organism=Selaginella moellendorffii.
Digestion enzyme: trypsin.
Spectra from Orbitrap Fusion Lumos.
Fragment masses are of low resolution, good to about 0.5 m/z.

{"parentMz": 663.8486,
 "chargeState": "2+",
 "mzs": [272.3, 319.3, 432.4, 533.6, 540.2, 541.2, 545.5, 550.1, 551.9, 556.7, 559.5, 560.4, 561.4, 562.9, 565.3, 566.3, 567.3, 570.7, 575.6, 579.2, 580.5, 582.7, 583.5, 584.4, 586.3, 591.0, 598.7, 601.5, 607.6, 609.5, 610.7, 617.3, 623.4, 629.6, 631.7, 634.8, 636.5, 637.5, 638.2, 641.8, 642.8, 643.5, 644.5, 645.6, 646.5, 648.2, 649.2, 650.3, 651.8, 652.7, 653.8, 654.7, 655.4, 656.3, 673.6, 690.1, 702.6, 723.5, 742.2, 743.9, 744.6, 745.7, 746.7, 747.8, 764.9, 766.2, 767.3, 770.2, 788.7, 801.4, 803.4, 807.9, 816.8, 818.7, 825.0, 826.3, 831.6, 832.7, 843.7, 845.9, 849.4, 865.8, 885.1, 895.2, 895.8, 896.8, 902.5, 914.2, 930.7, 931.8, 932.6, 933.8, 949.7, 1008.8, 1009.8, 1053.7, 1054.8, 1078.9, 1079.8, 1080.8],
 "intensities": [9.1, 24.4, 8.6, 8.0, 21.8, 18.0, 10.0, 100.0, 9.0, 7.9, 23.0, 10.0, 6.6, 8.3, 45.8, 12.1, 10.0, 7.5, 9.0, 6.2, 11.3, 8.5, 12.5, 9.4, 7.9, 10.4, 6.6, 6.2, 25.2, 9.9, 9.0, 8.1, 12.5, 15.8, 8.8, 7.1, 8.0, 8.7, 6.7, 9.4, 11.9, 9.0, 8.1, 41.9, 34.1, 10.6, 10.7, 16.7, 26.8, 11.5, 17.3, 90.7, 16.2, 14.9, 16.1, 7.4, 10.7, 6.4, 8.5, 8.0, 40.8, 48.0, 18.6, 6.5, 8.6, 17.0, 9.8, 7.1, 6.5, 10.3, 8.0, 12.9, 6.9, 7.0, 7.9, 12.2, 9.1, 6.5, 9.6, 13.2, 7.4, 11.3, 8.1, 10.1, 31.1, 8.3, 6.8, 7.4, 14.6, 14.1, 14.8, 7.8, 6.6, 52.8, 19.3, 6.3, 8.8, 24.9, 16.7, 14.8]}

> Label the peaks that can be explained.
y11++ 550.1; b10 1008.8; y7 744.6; b9 895.8; y3 319.3; b10 13C 1009.8; y6 673.6; y9 930.7; b6 583.5; y5 545.5; y8 843.7; y4 432.4; b9 13C 896.8; b7-H2O 636.5

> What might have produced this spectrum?
[Acetyl]-ADPASVAQIIDGK
Probability: 0.99

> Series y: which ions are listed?
y3, y4, y5, y6, y7, y8, y9 and y11.

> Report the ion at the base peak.
The peak at m/z 550.1 belongs to y11++, i.e. the last 11 residues (PASVAQIIDGK), charge 2+.

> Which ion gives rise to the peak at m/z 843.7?
The peak at m/z 843.7 belongs to y8, i.e. the last 8 residues (VAQIIDGK), charge 1+.

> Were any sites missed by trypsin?
It has none.